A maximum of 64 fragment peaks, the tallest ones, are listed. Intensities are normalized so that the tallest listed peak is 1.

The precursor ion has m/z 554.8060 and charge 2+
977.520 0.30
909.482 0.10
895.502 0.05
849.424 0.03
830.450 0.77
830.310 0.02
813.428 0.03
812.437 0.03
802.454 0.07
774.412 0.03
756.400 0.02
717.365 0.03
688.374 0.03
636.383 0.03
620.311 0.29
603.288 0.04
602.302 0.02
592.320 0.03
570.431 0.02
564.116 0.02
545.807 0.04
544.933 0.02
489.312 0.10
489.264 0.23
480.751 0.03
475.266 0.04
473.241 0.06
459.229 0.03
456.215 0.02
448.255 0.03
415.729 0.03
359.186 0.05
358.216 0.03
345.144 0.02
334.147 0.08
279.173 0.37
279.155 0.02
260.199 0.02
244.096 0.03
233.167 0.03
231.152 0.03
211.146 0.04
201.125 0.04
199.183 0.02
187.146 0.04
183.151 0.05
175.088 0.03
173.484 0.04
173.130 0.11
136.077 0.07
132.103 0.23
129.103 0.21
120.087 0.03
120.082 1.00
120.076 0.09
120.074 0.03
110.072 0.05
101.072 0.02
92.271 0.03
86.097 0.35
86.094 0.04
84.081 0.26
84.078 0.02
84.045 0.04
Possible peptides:
* KTDQFPLFL	near certain
Calculated mass: 1107.5964 Da
Precursor error: +0.9 ppm
Backbone bonds with an ion: 5 of 8
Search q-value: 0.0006
Source protein: FAS-associated factor 1 (FAF1, Q9UNN5)
Position in protein: 444-452
Measured neutral mass: 1107.597 Da
Peak assignments: imm(Q-NH3) = 84.045; imm(K-NH3) = 84.081; imm(L/I) = 86.097; imm(Q) = 101.072; imm(F) = 120.082; y1 = 132.103; PL-CO internal = 183.151; PL internal = 211.146; DQ internal = 244.096; y2 = 279.173; TDQ internal = 345.144; FPL internal = 358.216; b6^2 = 359.186; b7^2 = 415.729; b4-NH3 = 456.215; b4 = 473.241; b8-NH3^2 = 480.751; b8^2 = 489.264; y4 = 489.312; prec-H2O^2 = 545.807; a5 = 592.320; b5-H2O = 602.302; b5-NH3 = 603.288; b5 = 620.311; y5 = 636.383; b6 = 717.365; a7 = 802.454; b7-H2O = 812.437; b7-NH3 = 813.428; b7 = 830.450; b8 = 977.520

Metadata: The sample originates from Homo sapiens. Recorded for this sample: run type: fraction series; strain: SK-N-MC expressing HLA-A*02:01; material: cells; health: Ewing sarcoma; treatment: interferon gamma; dose: 100 IU/mL; time: 24 h; extract: HLA class I peptides (bb7.2 immunoprecipitation); fraction: 8. The workflow contained no protease digestion step. For these measurements the instrument was Orbitrap Fusion and fragmentation was done by HCD.